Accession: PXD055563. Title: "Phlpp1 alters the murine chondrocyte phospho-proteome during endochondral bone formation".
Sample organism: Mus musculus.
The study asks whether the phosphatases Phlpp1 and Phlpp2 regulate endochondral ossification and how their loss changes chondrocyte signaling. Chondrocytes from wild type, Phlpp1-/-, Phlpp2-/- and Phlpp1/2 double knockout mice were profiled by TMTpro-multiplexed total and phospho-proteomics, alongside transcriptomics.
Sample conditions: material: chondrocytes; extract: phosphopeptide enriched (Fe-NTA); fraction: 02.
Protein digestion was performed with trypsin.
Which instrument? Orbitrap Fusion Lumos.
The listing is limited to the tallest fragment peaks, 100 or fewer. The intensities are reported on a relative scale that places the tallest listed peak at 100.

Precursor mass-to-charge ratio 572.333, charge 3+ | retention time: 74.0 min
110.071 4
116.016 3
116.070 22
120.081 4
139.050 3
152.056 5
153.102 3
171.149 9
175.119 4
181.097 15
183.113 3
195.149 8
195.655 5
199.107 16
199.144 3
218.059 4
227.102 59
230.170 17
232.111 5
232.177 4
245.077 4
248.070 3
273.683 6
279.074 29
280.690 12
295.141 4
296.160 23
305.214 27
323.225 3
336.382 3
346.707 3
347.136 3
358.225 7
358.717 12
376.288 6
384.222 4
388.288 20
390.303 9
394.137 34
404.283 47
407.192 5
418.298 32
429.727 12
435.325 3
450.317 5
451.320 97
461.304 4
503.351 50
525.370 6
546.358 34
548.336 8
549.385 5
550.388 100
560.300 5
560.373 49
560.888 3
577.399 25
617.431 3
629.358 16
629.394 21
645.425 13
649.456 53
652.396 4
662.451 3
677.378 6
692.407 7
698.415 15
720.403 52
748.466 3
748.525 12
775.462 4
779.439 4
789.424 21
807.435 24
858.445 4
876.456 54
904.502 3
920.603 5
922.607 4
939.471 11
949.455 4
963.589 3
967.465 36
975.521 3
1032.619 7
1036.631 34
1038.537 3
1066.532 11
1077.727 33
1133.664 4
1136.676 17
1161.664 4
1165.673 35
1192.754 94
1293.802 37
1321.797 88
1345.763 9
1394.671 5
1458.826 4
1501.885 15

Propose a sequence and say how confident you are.
[TMTpro]-VVGC[Carbamidomethyl]SC[Carbamidomethyl]VVVK[TMTpro] (99%)

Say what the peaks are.
305.214 = cleaved tag, 347.136 = internal SC[Carbamidomethyl]V, 376.288 = a1, 404.283 = b1, 451.320 = y1, 503.351 = b2, 550.388 = y2, 560.373 = b3, 649.456 = y3, 692.407 = a4, 720.403 = b4, 748.525 = y4, 779.439 = a5, 789.424 = b5-H2O, 807.435 = b5, 939.471 = a6, 949.455 = b6-H2O, 967.465 = b6, 1038.537 = a7, 1066.532 = b7